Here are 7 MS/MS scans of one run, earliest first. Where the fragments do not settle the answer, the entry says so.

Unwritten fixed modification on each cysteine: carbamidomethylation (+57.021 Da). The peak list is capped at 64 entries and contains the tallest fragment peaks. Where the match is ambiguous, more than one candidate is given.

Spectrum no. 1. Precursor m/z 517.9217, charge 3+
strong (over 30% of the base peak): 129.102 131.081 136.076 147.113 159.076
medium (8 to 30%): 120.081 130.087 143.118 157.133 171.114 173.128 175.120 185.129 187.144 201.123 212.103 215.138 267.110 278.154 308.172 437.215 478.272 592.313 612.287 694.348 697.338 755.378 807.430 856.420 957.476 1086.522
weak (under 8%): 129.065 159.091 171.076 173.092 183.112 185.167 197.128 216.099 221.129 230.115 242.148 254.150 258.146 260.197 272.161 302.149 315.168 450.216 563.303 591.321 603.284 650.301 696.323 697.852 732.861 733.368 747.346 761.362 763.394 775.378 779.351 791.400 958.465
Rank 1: SAGIHETTYNSIMK [99%]
PTMs: none
Monoisotopic mass: 1550.7399 Da
Measured neutral mass: 1550.743 Da
Specificity: one end was not made by the enzyme
Peak assignments: AG internal = 129.07 | y1-H2O = 129.10 | y1-NH3 = 130.09 | a2 = 131.08 | imm Y = 136.08 | GI-CO internal = 143.12 | y1 = 147.11 | b2 = 159.08 | GI internal = 171.11 | SI-CO internal = 173.13 | SI-H2O internal = 183.11 | SI internal = 201.12 | b3 = 216.10 | AGI internal = 242.15 | HE internal = 267.11 | y2 = 278.15 | GIH internal = 308.17 | NSI internal = 315.17 | GIHE internal = 437.22 | y4 = 478.27 | y5 = 592.31 | y10-H2O^2+ = 603.28 | y10^2+ = 612.29 | b7 = 696.32 | y12^2+ = 697.34 | y13^2+ = 732.86 | y13^2+ 13C = 733.37 | y6 = 755.38 | y7 = 856.42 | y8 = 957.48 | y9 = 1086.52

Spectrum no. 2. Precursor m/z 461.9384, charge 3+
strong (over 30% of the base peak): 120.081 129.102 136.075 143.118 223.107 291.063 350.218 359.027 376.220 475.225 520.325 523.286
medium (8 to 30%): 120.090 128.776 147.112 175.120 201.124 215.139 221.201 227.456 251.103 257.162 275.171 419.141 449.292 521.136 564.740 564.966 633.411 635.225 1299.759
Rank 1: VHLVALDIFTQK [99%]
PTMs: none
Monoisotopic mass: 1382.7922 Da
Measured neutral mass: 1382.793 Da
Peak assignments: imm F = 120.08 | y1-H2O = 129.10 | y1 = 147.11 | y2-H2O = 257.16 | y2 = 275.17 | b3 = 350.22 | y3 = 376.22 | b4 = 449.29 | b5 = 520.33 | y4 = 523.29 | b6 = 633.41

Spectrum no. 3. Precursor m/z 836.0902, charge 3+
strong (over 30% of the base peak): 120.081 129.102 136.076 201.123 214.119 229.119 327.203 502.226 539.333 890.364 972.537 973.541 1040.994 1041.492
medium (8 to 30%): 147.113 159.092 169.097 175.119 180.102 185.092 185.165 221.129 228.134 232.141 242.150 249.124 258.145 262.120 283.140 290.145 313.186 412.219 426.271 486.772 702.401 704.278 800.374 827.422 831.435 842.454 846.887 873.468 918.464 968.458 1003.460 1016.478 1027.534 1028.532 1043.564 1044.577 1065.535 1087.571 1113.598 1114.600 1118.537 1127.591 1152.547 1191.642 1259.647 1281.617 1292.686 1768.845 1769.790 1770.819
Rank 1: AK(ac)AAAIGIDLGTTYSCVGVFQHGK [25%]; alternatively TPKVNTPSTADLYKYMSLAYDK [15%]; alternatively (ac)-AKAAAIGIDLGTTYSCVGVFQHGK [15%]
Measured neutral mass: 2505.249 Da
Peak assignments (first sequence): imm F = 120.08 | y1-H2O = 129.10 | imm Y = 136.08 | y1 = 147.11 | b5^2+ = 228.13 | b2 = 242.15 | b3 = 313.19 | y15^2+ = 827.42 | y10 = 1118.54 | y11 = 1281.62 | y16 = 1768.85

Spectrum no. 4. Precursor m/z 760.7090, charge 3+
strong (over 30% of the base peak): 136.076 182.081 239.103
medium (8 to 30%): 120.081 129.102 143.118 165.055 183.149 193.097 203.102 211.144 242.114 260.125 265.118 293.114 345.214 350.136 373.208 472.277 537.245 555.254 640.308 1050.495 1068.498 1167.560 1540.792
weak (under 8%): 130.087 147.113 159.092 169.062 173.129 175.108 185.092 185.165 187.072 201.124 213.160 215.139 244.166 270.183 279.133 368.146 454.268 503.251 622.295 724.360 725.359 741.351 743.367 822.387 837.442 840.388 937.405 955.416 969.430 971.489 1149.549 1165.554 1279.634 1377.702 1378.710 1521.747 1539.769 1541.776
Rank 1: TTGIVLDSGDGVSHTVPIYEGY [90%]
PTMs: none
Monoisotopic mass: 2279.0958 Da
Measured neutral mass: 2279.105 Da
Specificity: one end was not made by the enzyme
Peak assignments: imm Y = 136.08 | EG-H2O internal = 169.06 | TV-CO internal = 173.13 | a2 = 175.11 | y1 = 182.08 | PI-CO internal = 183.15 | b2-H2O = 185.09 | IV-CO internal = 185.17 | EG internal = 187.07 | TV internal = 201.12 | b2 = 203.10 | PI internal = 211.14 | IV internal = 213.16 | y2 = 239.10 | b3-H2O = 242.11 | b3 = 260.13 | YE-CO internal = 265.12 | GIV internal = 270.18 | YE internal = 293.11 | a4 = 345.21 | y3-H2O = 350.14 | y3 = 368.15 | b4 = 373.21 | b5-H2O = 454.27 | b5 = 472.28 | PIYE internal = 503.25 | y6 = 741.35 | y10 = 1165.55 | b16-H2O = 1521.75 | b16 = 1539.77

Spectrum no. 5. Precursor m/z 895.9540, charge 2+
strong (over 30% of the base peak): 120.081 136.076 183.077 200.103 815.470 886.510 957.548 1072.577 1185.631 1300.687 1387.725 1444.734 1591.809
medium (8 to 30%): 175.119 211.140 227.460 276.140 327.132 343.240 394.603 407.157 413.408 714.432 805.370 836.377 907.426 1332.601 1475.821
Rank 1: AQFGSDLDAATQALLNR [99%]
PTMs: none
Monoisotopic mass: 1789.8959 Da
Measured neutral mass: 1789.893 Da
Specificity: one end was not made by the enzyme
Peak assignments: imm F = 120.08 | y1 = 175.12 | b2-NH3 = 183.08 | b2 = 200.10 | FGSD internal = 407.16 | y6 = 714.43 | y7 = 815.47 | y8 = 886.51 | y9 = 957.55 | y10 = 1072.58 | y12 = 1300.69 | y13 = 1387.73 | y14 = 1444.73 | y15 = 1591.81

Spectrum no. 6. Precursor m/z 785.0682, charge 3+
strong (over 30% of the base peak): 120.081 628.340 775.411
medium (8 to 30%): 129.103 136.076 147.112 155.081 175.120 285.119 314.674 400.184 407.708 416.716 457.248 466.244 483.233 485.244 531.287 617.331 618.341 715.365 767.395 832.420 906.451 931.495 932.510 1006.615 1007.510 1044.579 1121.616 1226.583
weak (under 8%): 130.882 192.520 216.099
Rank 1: no confident match
Measured neutral mass: 2352.183 Da

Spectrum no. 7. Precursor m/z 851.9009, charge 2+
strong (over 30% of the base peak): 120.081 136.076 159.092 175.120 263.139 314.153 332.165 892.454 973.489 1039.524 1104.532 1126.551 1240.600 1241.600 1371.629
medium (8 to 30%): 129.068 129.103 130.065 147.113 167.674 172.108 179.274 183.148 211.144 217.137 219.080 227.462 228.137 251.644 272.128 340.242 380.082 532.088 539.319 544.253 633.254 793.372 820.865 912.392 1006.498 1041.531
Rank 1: MSIMNSFVNDIFER [99%]
PTMs: none
Monoisotopic mass: 1701.7855 Da
Measured neutral mass: 1701.787 Da
Specificity: one end was not made by the enzyme
Peak assignments: imm F = 120.08 | y1 = 175.12 | b2 = 219.08 | b3-H2O = 314.15 | b3 = 332.17 | y7 = 892.45 | y8 = 1039.52 | y9 = 1126.55 | y10 = 1240.60 | y10 13C = 1241.60 | y11 = 1371.63

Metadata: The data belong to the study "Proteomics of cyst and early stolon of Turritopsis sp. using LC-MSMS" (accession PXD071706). Sample conditions: organism: Turritopsis sp; material: cyst; treatment: mechanical injury. Peptides were produced with trypsin as the protease. The instrument in this experiment was LTQ Orbitrap; ions were fragmented by HCD.